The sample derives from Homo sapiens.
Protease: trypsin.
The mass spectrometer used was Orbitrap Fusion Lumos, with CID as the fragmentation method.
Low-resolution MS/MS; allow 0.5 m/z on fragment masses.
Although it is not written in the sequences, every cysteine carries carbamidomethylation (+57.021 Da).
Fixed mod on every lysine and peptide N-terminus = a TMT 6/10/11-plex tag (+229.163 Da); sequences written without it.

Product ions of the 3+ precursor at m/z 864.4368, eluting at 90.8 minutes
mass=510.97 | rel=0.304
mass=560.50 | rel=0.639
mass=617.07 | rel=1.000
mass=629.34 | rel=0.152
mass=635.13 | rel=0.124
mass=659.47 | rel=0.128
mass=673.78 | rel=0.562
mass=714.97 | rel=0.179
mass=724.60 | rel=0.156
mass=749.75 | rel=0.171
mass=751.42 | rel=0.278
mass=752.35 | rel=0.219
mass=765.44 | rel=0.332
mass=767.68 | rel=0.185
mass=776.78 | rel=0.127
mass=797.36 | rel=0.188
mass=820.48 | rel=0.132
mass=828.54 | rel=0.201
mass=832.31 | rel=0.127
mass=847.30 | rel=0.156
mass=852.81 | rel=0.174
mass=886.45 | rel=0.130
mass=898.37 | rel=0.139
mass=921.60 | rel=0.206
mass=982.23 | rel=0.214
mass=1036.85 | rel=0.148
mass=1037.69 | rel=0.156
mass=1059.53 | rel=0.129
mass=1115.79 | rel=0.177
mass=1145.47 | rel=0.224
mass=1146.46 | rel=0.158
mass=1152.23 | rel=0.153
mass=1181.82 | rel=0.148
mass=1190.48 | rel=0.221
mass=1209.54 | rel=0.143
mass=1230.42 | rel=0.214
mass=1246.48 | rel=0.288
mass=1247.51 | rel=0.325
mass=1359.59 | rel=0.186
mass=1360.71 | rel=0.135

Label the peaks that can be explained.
{"797.36": "y6", "898.37": "y7 +T", "1145.47": "y9 +SC", "1246.48": "y10 +T", "1359.59": "y11 +I", "751.42": "b5", "510.97": "b8(2+) +PGD", "560.50": "b9(2+) +V", "617.07": "b10(2+) +L", "673.78": "b11(2+) +I", "767.68": "b13(2+) +TS", "1036.85": "b17(2+)", "1209.54": "b20(2+) +TED", "714.97": "b12-H2O(2+)", "820.48": "a6", "1146.46": "y9 13C", "1360.71": "y11 13C"}

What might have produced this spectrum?
- VVSVHPGDVLITSCTYNTEDR, 99%

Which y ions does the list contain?
y6, y7, y9, y10 and y11.

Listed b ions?
b5, b8, b9, b10, b11, b13, b17 and b20.